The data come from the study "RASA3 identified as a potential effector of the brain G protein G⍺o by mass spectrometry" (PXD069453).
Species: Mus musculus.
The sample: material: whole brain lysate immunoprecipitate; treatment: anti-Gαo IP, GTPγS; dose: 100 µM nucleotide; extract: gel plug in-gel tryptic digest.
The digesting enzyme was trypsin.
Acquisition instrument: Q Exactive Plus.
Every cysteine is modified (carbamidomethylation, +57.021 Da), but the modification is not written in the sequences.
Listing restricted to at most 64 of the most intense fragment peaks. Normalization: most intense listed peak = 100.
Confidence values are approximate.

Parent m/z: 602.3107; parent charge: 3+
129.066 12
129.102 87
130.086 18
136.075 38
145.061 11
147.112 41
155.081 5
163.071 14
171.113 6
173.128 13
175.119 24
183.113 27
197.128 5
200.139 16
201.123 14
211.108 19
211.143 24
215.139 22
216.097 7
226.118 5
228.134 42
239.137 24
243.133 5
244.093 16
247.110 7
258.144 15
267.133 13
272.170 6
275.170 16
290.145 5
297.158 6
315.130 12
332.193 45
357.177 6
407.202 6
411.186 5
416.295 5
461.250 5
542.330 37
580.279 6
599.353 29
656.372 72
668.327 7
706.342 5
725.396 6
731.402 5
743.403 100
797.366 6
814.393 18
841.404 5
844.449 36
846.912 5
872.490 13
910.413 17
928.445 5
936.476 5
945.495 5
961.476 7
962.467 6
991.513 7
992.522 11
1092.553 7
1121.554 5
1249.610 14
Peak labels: y_1 147.112 | y_2 275.170 | y_3 332.193 | y_5 542.330 | y_6 599.353 | y_7 656.372 | y_8 743.403 | y_9 844.449 | y_10 991.513 | y_12 1249.610 | b_2 228.134 | b_3 357.177 | b_7 814.393 | y_1-H2O 129.102 | y_1-NH3 130.086 | y_2-NH3 258.144 | y_8-H2O 725.396 | b_2-NH3 211.108 | b_4-NH3 411.186 | b_6-NH3 668.327 | b_7-NH3 797.366 | a_2 200.139 | int. SG 145.061 | int. GP 155.081 | int. LG 171.113 | int. PL 211.143 | int. NE-CO 216.097 | int. NE 244.093 | int. NEA 315.130
ID: LNEAKEEFTSGGPLGQK (0.90)
Modified residues: none; Molecular formula: C78H125N21O28; Theoretical neutral mass: 1803.9003 Da; Backbone bonds with an ion: 12 of 16; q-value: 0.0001; Order taken from the database: L1-N2, A4-K5, P13-L14